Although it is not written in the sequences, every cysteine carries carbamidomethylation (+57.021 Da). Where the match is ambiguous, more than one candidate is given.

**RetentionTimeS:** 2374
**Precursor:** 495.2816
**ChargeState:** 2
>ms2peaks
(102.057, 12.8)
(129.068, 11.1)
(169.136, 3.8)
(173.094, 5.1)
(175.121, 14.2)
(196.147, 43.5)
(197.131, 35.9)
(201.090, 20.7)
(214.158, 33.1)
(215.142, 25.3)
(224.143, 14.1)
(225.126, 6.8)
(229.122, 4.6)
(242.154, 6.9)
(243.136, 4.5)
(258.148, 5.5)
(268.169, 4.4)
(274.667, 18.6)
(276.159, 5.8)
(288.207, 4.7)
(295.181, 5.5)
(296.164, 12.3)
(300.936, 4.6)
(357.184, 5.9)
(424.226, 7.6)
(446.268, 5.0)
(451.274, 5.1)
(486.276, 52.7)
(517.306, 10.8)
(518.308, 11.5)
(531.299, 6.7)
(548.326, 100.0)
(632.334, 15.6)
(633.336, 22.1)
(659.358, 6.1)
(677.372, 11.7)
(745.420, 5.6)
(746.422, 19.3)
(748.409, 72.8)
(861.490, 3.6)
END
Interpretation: QIAEPYIR [firm]
Mods: none
Theoretical neutral mass: 988.5342 Da
Mass error: +14.6 ppm
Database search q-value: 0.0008
Observed mass: 988.549 Da
What each peak is:
mz,ion
102.057,immonium E
173.094,internal-AE-CO
175.121,y1
201.090,internal-AE
214.158,a2
224.143,b2-H2O
225.126,b2-NH3
242.154,b2
274.667,y4^2
288.207,y2
295.181,b3-H2O
296.164,b3-NH3
424.226,b4-H2O
451.274,y3
486.276,precursor-H2O^2
531.299,y4-NH3
548.326,y4
659.358,y5-H2O
677.372,y5
748.409,y6
861.490,y7

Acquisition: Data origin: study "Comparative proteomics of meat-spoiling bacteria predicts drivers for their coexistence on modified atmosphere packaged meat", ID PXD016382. The sample: material: bacterial cells; medium: meat simulation medium; time: exponential growth phase. Digestion of the proteins employed trypsin. MS instrument: Q Exactive HF-X | fragmentation: HCD.